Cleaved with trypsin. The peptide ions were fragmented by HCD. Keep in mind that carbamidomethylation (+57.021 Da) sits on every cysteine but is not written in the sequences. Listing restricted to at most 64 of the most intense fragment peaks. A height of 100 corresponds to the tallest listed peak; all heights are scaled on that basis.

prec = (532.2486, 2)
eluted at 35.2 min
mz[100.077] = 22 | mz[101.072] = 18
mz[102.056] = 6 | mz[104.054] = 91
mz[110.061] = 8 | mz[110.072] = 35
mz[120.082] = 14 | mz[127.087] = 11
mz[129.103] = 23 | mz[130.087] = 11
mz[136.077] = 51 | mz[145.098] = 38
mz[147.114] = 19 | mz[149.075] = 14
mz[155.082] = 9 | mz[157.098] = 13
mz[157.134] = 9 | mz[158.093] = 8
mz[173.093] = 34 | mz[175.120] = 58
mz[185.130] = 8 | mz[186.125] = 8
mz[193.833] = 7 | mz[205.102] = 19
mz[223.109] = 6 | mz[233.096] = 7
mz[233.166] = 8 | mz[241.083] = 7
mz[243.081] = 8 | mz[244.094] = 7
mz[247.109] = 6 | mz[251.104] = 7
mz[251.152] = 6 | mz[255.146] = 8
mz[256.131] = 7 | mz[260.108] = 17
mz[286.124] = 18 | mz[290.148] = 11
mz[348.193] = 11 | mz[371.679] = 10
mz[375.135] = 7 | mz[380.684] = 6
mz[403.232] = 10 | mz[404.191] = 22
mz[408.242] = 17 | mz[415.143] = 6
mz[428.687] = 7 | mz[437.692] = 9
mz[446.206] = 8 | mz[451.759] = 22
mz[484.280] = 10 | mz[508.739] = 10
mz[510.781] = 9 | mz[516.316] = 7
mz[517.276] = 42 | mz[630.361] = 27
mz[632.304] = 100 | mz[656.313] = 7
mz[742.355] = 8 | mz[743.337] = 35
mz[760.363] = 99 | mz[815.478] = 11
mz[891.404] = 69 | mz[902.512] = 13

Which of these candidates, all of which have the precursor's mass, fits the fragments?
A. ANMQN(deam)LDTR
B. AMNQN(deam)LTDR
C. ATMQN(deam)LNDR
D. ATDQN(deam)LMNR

Option C: ATMQN(deam)LNDR.

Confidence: 99%
Fragment ions: 175.120 y1 | 290.148 y2 | 404.191 y3 | 517.276 y4 | 632.304 y5 | 760.363 y6 | 380.684 y6++ | 891.404 y7 | 446.206 y7++ | 173.093 b2 | 158.093 y1-NH3 | 742.355 y6-H2O | 743.337 y6-NH3 | 371.679 y6-H2O++ | 437.692 y7-NH3++ | 155.082 b2-H2O | 286.124 b3-H2O | 145.098 a2 | 205.102 internal TM-CO | 233.096 internal TM | 244.094 internal QN(deam) | 260.108 internal MQ | 375.135 internal MQN(deam) | 101.072 immonium Q | 104.054 immonium M